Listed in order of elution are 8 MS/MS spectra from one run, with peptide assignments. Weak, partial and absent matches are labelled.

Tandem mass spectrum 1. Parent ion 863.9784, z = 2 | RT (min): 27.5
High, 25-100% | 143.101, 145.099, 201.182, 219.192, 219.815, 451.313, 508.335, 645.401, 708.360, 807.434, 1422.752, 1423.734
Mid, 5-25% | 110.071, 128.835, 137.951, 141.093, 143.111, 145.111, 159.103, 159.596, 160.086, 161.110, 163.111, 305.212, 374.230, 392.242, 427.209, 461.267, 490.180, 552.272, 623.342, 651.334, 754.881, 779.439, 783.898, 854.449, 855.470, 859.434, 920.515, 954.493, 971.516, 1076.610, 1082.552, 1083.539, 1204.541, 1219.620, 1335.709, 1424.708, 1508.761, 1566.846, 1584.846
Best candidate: (+304.21)-SC(+57.02)VGVFQHGK(+304.21)
Est. probability: 99%
Modifications: an iTRAQ 8-plex tag on the N-terminus, carbamidomethylation on C2 and an iTRAQ 8-plex tag on K10 | Formula: C62[13C]14H123N21[15N]2O20S | Calculated monoisotopic mass: 1725.9446 Da | Explained intensity: 38% | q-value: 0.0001 | Cleavage: one end was not made by the enzyme | Stretches of unproven order: none
Fragment ions: {"H immonium": 110.071, "whole tag": 305.212, "b1": 392.242, "y1": 451.313, "y2": 508.335, "b2": 552.272, "a3": 623.342, "y3": 645.401, "b3": 651.334, "b4": 708.360, "b5": 807.434, "precursor-NH3^2": 855.470, "y5": 920.515, "b6": 954.493, "y7": 1076.610, "b7": 1082.552, "b8": 1219.620, "y9": 1335.709}

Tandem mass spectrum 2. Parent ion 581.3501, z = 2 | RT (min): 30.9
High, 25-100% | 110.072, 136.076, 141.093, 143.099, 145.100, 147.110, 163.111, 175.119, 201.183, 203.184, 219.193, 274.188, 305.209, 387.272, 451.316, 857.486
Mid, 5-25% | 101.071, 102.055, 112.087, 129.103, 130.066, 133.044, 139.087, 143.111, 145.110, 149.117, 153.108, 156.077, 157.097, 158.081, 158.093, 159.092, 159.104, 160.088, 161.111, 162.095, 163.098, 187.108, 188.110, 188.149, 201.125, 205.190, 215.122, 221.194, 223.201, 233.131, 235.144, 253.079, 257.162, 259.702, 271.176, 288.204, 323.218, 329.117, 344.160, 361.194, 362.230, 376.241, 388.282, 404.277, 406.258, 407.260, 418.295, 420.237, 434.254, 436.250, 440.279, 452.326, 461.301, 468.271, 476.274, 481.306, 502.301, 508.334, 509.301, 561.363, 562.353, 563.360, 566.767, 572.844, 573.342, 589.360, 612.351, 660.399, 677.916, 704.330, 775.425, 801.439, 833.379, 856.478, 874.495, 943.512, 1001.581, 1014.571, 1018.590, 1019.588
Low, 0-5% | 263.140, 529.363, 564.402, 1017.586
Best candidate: (+304.21)-GNLAN(+0.98)VIR
Est. probability: 99%
Modifications: an iTRAQ 8-plex tag on the N-terminus and deamidation on N5 | Formula: C43[13C]7H88N15[15N]O15 | Calculated monoisotopic mass: 1160.6820 Da | Explained intensity: 18% | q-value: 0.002 | Stretches of unproven order: none
Fragment ions: {"R-NH3 immonium": 112.087, "y1-NH3": 158.093, "y1": 175.119, "y2-NH3": 271.176, "y2": 288.204, "b1": 362.230, "y3": 387.272, "b2": 476.274, "y4": 502.301, "a3": 561.363, "precursor-NH3^2": 572.844, "y5": 573.342, "b3": 589.360, "b4": 660.399, "b5": 775.425, "b6-H2O": 856.478, "b6": 874.495}

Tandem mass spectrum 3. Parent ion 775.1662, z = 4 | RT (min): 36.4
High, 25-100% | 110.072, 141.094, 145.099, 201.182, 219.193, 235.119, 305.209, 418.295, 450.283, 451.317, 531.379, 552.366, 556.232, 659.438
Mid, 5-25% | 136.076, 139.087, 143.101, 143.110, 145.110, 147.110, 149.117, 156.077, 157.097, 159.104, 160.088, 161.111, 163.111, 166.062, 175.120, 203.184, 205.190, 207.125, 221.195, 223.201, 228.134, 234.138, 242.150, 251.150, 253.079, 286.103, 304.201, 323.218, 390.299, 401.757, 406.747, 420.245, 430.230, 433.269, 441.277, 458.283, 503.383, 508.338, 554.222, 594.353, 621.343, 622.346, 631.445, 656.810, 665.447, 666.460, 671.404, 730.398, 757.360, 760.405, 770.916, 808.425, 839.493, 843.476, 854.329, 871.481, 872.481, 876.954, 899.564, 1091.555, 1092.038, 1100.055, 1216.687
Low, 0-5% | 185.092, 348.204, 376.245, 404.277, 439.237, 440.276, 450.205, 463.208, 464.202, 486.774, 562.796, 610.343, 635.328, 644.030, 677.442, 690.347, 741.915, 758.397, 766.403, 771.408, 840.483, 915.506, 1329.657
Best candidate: (+304.21)-QVNQSLLELH(+15.99)GTASGNNDPHLTK(+304.21)
Est. probability: 35%
Fragment ions: {"H immonium": 110.072, "internal PHL": 348.204, "y4^2": 401.757, "b1": 433.269, "y5-H2O^2": 441.277, "y5^2": 450.283, "y1": 451.317, "y2": 552.366, "y3": 665.447, "b10^2": 741.915, "precursor-NH3^4": 770.916, "y12-NH3^2": 771.408, "y13^2": 808.425, "b5-H2O": 843.476, "y5": 899.564, "b18-NH3^2": 1091.555, "b18^2": 1100.055, "b8": 1216.687}

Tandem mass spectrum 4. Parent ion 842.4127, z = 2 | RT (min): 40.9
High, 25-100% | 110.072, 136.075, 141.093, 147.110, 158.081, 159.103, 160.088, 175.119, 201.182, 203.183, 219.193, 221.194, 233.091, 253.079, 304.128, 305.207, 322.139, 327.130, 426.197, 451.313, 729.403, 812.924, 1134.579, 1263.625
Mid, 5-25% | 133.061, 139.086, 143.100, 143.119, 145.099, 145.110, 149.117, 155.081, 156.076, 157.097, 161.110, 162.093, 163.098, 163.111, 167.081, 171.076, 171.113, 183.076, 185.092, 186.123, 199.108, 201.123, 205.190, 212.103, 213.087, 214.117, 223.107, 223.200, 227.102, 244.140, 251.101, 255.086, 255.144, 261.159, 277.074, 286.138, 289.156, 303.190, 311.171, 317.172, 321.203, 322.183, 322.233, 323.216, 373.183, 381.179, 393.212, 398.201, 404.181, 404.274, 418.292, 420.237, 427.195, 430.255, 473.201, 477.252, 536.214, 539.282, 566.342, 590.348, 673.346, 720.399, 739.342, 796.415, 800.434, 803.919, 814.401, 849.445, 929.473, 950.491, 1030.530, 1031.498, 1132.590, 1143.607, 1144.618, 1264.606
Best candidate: YSAVEPSTEGEVIFR
Est. probability: 99%
Modifications: none | Formula: C75H114N18O26 | Calculated monoisotopic mass: 1682.8152 Da | Explained intensity: 21% | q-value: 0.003 | Source protein: Laminin subunit beta-1 (C7M84_007646, A0A423TBN1) | Stretches of unproven order: Y1-S2, P6-S7, G10-I13
Fragment ions: {"Y immonium": 136.075, "y1": 175.119, "a2": 223.107, "b2-H2O": 233.091, "b2": 251.101, "internal PST": 286.138, "b3-H2O": 304.128, "b3": 322.139, "y2": 322.183, "y6": 720.399, "y7": 849.445, "y8": 950.491, "y10": 1134.579, "y11": 1263.625}

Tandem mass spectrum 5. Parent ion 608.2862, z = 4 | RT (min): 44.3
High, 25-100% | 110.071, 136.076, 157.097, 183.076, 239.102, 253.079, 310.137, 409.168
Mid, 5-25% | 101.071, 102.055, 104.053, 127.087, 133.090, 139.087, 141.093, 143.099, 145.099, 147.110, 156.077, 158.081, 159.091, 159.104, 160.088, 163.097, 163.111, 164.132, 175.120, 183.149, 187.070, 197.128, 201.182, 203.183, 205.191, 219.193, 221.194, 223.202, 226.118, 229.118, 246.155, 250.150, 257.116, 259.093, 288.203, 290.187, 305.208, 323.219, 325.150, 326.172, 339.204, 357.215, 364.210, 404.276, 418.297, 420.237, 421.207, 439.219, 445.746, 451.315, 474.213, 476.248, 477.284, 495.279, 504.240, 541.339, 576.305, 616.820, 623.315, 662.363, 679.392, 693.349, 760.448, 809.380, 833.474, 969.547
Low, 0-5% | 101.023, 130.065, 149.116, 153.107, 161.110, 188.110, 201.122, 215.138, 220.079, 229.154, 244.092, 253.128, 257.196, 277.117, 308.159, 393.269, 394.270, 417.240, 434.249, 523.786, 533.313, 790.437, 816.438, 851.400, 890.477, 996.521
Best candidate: (+304.21)-VHWYVGEGMEEGEFTEAR
Est. probability: 90%
Modifications: an iTRAQ 8-plex tag on the N-terminus | Formula: C101[13C]7H156N27[15N]O34S | Calculated monoisotopic mass: 2429.1265 Da | Explained intensity: 17% | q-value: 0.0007 | Cleavage: one end was not made by the enzyme | Stretches of unproven order: E7-G8, M9-E11, G12-E13, T15-E16
Fragment ions: {"E immonium": 102.055, "M immonium": 104.053, "H immonium": 110.071, "Y immonium": 136.076, "W immonium": 159.091, "y1": 175.120, "y2": 246.155, "b3^2": 364.210, "b1": 404.276, "b4^2": 445.746, "y4": 476.248, "b5^2": 495.279, "b6^2": 523.786, "b2": 541.339, "b8^2": 616.820, "y5": 623.315, "y7": 809.380, "b4": 890.477}

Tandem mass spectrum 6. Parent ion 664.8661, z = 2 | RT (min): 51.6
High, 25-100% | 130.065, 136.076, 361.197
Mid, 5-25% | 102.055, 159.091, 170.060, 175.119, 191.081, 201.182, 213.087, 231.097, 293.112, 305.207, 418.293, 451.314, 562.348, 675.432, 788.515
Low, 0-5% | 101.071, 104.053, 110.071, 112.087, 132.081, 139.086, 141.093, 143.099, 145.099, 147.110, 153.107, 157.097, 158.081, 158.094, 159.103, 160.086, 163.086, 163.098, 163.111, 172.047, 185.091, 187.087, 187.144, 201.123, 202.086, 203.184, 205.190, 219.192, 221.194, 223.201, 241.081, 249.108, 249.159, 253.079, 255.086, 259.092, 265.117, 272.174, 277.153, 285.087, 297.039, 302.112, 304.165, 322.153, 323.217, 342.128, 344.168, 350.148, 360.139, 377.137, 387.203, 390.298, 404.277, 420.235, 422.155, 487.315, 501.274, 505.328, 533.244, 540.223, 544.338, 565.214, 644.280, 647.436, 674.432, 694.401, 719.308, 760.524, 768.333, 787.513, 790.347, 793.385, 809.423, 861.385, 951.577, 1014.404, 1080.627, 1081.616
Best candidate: (+304.21)-ISGLIYEET
Est. probability: 99%
Modifications: an iTRAQ 8-plex tag on the N-terminus | Formula: C53[13C]7H97N12[15N]O20 | Calculated monoisotopic mass: 1327.7178 Da | Explained intensity: 29% | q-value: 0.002 | Cleavage: one end was not made by the enzyme | Stretches of unproven order: E8-T9
Fragment ions: {"y1-H2O": 102.055, "Y immonium": 136.076, "y2-H2O": 231.097, "y2": 249.108, "y3-H2O": 360.139, "a1": 390.298, "b1": 418.293, "internal YEE": 422.155, "b2-H2O": 487.315, "b2": 505.328, "b3-H2O": 544.338, "b3": 562.348, "a4": 647.436, "b4": 675.432, "a5": 760.524, "b5": 788.515, "b6": 951.577, "b7": 1080.627}

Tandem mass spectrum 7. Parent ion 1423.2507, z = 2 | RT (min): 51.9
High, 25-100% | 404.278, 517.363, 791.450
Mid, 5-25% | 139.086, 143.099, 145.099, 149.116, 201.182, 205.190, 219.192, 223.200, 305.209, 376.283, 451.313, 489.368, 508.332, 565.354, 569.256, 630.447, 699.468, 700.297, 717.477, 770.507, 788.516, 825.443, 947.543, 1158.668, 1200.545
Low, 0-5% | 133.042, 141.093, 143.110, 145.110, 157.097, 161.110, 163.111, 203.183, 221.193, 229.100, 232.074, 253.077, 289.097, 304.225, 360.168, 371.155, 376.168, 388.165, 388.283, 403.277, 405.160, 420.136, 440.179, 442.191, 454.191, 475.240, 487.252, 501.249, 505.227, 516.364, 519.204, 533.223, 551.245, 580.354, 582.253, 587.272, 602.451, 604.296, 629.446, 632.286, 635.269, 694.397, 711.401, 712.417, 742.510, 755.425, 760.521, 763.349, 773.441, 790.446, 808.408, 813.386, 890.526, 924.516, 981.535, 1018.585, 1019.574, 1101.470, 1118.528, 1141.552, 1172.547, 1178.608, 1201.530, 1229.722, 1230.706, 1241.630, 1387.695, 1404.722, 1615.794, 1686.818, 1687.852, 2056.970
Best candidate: (+304.21)-VIISAPSADAPMFVC(+57.02)GVNMEK(+304.21) at M+1
Est. probability: 99%
Modifications: an iTRAQ 8-plex tag on the N-terminus, carbamidomethylation on C15 and an iTRAQ 8-plex tag on K21 | Formula: C111[13C]14H206N30[15N]2O36S3 | Calculated monoisotopic mass: 2843.4845 Da | Explained intensity: 43% | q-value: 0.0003 | Stretches of unproven order: P6-D9, P11-M12, F13-V14
Fragment ions: {"C(cam) immonium": 133.042, "whole tag": 305.209, "internal PSAD": 371.155, "internal PMF": 376.168, "a1": 376.283, "b1": 404.278, "internal PSADA": 442.191, "y1": 451.313, "a2": 489.368, "b2": 517.363, "y2": 580.354, "a3": 602.451, "b3": 630.447, "internal PMFVC(+57.02)": 635.269, "b4-H2O": 699.468, "y3": 711.401, "b4": 717.477, "a5": 760.521, "b5-H2O": 770.507, "b5": 788.516, "y11^2": 808.408, "y4": 825.443, "y5": 924.516, "y6": 981.535, "y7": 1141.552, "b9": 1158.668, "b10": 1229.722, "y9": 1387.695, "y11": 1615.794, "y12": 1686.818, "y16": 2056.970}

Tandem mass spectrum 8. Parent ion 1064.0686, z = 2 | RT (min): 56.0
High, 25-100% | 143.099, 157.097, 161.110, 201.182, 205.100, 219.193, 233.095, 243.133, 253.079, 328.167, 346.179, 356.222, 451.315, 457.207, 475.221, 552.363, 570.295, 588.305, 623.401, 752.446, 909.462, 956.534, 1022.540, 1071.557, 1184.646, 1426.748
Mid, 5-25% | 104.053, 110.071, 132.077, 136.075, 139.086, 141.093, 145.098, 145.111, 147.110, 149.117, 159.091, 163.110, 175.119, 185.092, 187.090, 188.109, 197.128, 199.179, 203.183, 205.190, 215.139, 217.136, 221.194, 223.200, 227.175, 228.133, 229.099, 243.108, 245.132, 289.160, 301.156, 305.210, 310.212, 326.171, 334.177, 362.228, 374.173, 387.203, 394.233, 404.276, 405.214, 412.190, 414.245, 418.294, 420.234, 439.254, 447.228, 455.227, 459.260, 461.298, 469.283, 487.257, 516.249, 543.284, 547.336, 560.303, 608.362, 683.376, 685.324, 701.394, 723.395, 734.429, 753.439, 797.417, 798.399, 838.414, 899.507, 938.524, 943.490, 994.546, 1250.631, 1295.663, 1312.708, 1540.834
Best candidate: TMLELLNQLDGFEATK(+304.21)
Est. probability: 99%
Modifications: an iTRAQ 8-plex tag on K16 | Formula: C87[13C]7H155N22[15N]O30S | Calculated monoisotopic mass: 2126.1236 Da | Explained intensity: 53% | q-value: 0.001 | Source protein: AAA+ ATPase domain-containing protein (C7M84_003186, A0A3R7MCD0) | Stretches of unproven order: T1-M2
Fragment ions: {"M immonium": 104.053, "internal LL-CO": 199.179, "a2": 205.100, "internal LE-CO": 215.139, "internal ML-CO": 217.136, "internal LL": 227.175, "internal LN": 228.133, "b2": 233.095, "internal NQ": 243.108, "internal LE": 243.133, "internal ML": 245.132, "whole tag": 305.210, "b3-H2O": 328.167, "b3": 346.179, "internal MLE": 374.173, "a4": 447.228, "y1": 451.315, "b4-H2O": 457.207, "b4": 475.221, "internal MLEL": 487.257, "y2": 552.363, "b5-H2O": 570.295, "b5": 588.305, "y3": 623.401, "b6-H2O": 683.376, "b6": 701.394, "y4-H2O": 734.429, "y4": 752.446, "b7-H2O": 797.417, "b7-NH3": 798.399, "y5": 899.507, "y6-H2O": 938.524, "b8": 943.490, "y6": 956.534, "y7": 1071.557, "y8": 1184.646, "y9-NH3": 1295.663, "y9": 1312.708, "y10": 1426.748}

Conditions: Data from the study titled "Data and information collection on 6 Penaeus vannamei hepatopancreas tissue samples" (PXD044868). The sample derives from Penaeus vannamei. Proteins were cut into peptides with trypsin. Instrument: Q Exactive HF.